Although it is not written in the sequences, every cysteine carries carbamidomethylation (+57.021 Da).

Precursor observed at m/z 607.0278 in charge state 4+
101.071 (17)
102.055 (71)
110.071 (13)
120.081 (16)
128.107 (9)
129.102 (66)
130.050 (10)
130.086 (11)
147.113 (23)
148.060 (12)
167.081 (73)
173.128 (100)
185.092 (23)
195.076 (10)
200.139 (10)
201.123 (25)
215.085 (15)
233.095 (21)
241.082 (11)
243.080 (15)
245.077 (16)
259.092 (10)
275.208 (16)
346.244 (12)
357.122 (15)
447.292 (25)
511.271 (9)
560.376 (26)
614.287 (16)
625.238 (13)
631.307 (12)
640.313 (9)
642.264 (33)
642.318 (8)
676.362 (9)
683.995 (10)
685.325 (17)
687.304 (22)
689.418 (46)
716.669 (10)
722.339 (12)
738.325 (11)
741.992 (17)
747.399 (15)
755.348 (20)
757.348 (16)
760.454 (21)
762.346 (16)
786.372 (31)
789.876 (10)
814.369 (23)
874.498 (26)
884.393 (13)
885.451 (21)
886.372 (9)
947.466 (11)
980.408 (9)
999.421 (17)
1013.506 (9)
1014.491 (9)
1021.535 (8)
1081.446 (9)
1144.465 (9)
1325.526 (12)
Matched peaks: 147.11 y1 +K, 275.21 y2 +K, 346.24 y3 +A, 447.29 y4 +T, 560.38 y5 +L, 689.42 y6 +E, 760.45 y7 +A, 874.50 y8 +N, 1021.54 y9 +M(ox), 511.27 y9++, 640.31 y11++ +EE, 762.35 y13++ +DE, 722.34 y18+++, 129.10 y1-H2O, 130.09 y1-NH3, 631.31 y11-H2O++, 243.08 b2-H2O, 357.12 b3-H2O, 642.26 b5-H2O, 755.35 b6-H2O, 884.39 b7-H2O, 999.42 b8-H2O, 102.06 a1, 233.10 a2
Putative peptide: EMNERLEDEEEM(ox)NAELTAKK
Probability correct: 99%
Chemical formula: C97H161N27O41S2; Theoretical neutral mass: 2424.0785 Da; Bonds covered: 12 of 19; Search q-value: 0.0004; Observed mass: 2424.082 Da; Residues whose order the peaks leave open: E1-M2, N3-E7, D8-E9

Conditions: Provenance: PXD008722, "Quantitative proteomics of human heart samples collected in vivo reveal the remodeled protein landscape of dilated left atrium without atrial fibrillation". The sample originates from Homo sapiens. Conditions of this sample: material: right atrium biopsy; clinical group: mitral valve regurgitation; fraction: 5. The proteins had been digested by trypsin. How were the spectra acquired? On Q Exactive, using HCD.